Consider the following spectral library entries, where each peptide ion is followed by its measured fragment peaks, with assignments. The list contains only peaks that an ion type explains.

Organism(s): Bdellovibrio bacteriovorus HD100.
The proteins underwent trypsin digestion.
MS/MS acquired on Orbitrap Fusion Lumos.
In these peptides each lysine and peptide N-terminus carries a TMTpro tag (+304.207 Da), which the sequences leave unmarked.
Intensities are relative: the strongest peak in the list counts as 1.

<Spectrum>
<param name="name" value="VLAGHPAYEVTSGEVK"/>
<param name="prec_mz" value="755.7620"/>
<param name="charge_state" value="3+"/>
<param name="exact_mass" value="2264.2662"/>
<moz>110.071 235.119 293.113 305.214 332.160 376.287 391.745 392.180 404.282 440.271 451.319 461.202 475.790 517.366 550.388 557.321 560.270 588.403 621.843 645.424 671.377 679.430 712.895 713.397 736.451 782.483 805.470 823.483 858.448 858.949 906.519 924.530 950.578 1023.598 1134.630 1152.641 1242.681 1315.704 1386.744 1483.796 1484.799</moz>
<relInt>0.350 0.034 0.107 0.106 0.189 0.132 0.964 0.050 0.351 0.248 0.671 0.429 0.871 0.195 0.424 0.414 0.111 0.269 0.982 1.000 0.253 0.145 0.110 0.133 0.474 0.946 0.048 0.542 0.050 0.066 0.068 0.697 0.032 0.259 0.030 0.141 0.043 0.113 0.031 0.079 0.081</relInt>
<annotation>"imm(H)" "int(HP)" "int(YE)" "tag ion" "int(PAY)" "a1" "b5++" "int(YEV)" "b1" "b6++" "y1" "int(PAYE)" "b7++" "b2" "y2" "b8++" "int(PAYEV)" "b3" "b9++" "b4" "b10++" "y3" "b11-H2O++" "b11-H2O++ M+1" "y4" "b5" "y5-H2O" "y5" "b14++" "b14++ M+1" "y6-H2O" "y6" "b7" "y7" "y8-H2O" "y8" "b9" "y9" "y10" "y11" "y11 M+1"</annotation>
</Spectrum>
Probability: 0.99

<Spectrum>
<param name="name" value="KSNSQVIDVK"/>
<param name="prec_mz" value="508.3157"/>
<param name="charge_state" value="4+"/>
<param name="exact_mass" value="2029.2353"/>
<moz>201.123 216.098 229.118 275.697 305.214 369.261 412.778 451.320 469.799 504.311 513.315 550.388 577.344 626.879 665.415 732.420 740.933 778.500</moz>
<relInt>0.018 0.015 0.034 0.025 0.064 0.202 0.084 0.541 0.300 0.120 0.252 0.225 1.000 0.342 0.429 0.014 0.105 0.100</relInt>
<annotation>"int(ID-CO)" "int(SQ)" "int(ID)" "y2++" "tag ion" "b1++" "b2++" "y1" "b3++" "b4-H2O++" "b4++" "y2" "b5++" "b6++" "y3" "b8-NH3++" "b8++" "y4"</annotation>
</Spectrum>
Probability: 0.99

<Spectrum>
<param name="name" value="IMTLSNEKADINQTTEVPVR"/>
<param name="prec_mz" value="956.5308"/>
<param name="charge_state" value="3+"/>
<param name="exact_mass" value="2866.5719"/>
<moz>305.213 354.213 371.239 390.304 418.298 470.307 549.336 650.385 700.395 763.462 798.965 801.447 850.499 856.479 888.003 913.022 929.503 950.856 1009.549 1034.068 1043.545 1053.057 1053.561 1093.590 1126.615 1156.630 1160.118 1191.141 1199.643 1200.141 1225.640 1226.148 1249.182 1271.652</moz>
<relInt>0.344 0.228 0.973 0.219 1.000 0.730 0.368 0.305 0.200 0.482 0.190 0.158 0.099 0.783 0.159 0.226 0.226 0.656 0.105 0.117 0.277 0.088 0.214 0.198 0.087 0.791 0.127 0.133 0.088 0.170 0.325 0.679 0.100 0.365</relInt>
<annotation>"tag ion" "y3-NH3" "y3" "a1" "b1" "y4" "b2" "b3" "y6" "b4" "b9++" "y7" "b5" "b10++" "y13++" "b11++" "y8" "precursor-NH3+++" "y15++" "b13++" "y9" "y16++" "y16++ M+1" "b7" "b15-NH3++" "y10" "y18++" "b16-NH3++" "b16++" "b16++ M+1" "y19++" "y19++ M+1" "b17++" "y11"</annotation>
</Spectrum>
Probability: 0.99